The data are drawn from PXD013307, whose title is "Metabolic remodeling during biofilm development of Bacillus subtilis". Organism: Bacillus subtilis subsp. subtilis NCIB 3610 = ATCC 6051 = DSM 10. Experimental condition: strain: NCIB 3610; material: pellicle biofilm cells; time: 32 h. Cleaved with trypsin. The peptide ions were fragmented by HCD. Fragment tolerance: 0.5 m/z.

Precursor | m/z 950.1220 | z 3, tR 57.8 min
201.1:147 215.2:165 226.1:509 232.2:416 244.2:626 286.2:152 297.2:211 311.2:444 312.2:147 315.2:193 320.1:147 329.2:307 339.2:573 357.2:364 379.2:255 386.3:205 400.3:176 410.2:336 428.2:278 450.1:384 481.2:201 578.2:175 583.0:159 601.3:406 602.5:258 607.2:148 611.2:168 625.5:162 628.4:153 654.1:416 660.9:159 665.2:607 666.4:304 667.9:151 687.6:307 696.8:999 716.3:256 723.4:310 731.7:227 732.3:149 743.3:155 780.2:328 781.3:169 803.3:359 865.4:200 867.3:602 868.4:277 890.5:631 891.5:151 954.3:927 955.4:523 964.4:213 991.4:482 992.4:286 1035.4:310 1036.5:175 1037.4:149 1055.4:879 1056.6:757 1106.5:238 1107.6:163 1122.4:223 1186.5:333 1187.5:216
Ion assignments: y2 +GR at 232.2 | y3 +M[Oxidation] at 379.2 | y4 +A at 450.1 | y5 +Q at 578.2 | y6 +S at 665.2 | y7 +D at 780.2 | y8 +S at 867.3 | y9 +S at 954.3 | y10 +T at 1055.4 | y11 +M at 1186.5 | b3 +AAT at 244.2 | b4 +I at 357.2 | b5 +A at 428.2 | b8 +AED at 743.3 | b11 +ILH at 1106.5 | b13^2+ +DI at 667.9 | b14^2+ +G at 696.8 | b15^2+ +A at 731.7 | b20^2+ at 991.4 | b21^2+ +S at 1035.4 | b4-18 at 339.2 | b5-18 at 410.2 | b6-18 at 481.2 | b12^2+ or b7-17 at 611.2 | y6 isotope at 666.4 | y7 isotope at 781.3 | y8 isotope at 868.4 | y9 isotope at 955.4 | b11 isotope at 1107.6 | y11 isotope at 1187.5
Possible peptides:
* AATIAAEDILHDIGAISMTSSDSQAM[Oxidation]GR (firm, 99%)
Chemical formula: C116H194N34O45S2
Source protein: Urease subunit alpha (ureC, P77837)
Species: Bacillus subtilis
Observed mass: 2847.344 Da
Order not fixed by the main ion series: A1-T3, A6-D8, I9-H11, D12-I13, I16-S17, G27-R28